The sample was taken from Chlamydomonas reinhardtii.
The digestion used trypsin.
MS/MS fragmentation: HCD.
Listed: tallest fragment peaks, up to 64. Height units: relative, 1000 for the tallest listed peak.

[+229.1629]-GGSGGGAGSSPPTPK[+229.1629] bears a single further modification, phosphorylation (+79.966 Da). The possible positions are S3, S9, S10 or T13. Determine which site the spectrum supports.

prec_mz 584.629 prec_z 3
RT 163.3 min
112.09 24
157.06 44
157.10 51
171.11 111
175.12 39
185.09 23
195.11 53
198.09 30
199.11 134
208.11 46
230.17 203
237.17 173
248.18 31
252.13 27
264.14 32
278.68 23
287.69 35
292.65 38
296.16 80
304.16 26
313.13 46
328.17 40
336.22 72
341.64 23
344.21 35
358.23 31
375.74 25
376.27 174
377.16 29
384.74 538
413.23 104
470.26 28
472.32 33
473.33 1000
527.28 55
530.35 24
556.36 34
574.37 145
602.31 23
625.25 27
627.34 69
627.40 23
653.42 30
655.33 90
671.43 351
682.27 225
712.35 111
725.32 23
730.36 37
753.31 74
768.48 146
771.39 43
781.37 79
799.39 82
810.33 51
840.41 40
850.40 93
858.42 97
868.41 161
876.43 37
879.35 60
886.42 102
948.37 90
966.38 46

The fragment evidence, b6 at 682.27, b7 at 753.31 and b8 at 810.33, agrees with S3 but not with S9. Fits S3, not S10: b6 at 682.27, b7 at 753.31 and b8 at 810.33. Fits S3, not T13: y5^2+ at 384.74, y4 at 671.43 and b6 at 682.27. S3 carries the modification: [+229.1629]-GGS[+79.9663]GGGAGSSPPTPK[+229.1629].

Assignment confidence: very high
Peak annotations:
473.33,y2
384.74,y5^2+
671.43,y4
682.27,b6
230.17,intact tag
376.27,y1
237.17,y2^2+
768.48,y5
574.37,y3
199.11,int. PT
712.35,b8-H3PO4
171.11,int. PT-CO
413.23,b3-H3PO4
886.42,b10-H3PO4
655.33,b7-H3PO4
799.39,b9-H3PO4
296.16,int. PPT
753.31,b7
336.22,y4^2+
879.35,b9-H2O
527.28,b5-H3PO4
195.11,int. PP
157.10,int. SP-CO
810.33,b8
966.38,b10-H2O
876.43,p^2+
344.21,b2
287.69,y3^2+
556.36,y3-H2O
653.42,y4-H2O
470.26,b4-H3PO4
625.25,b5
375.74,y5-H2O^2+
278.68,y3-H2O^2+
185.09,int. SP
725.32,a7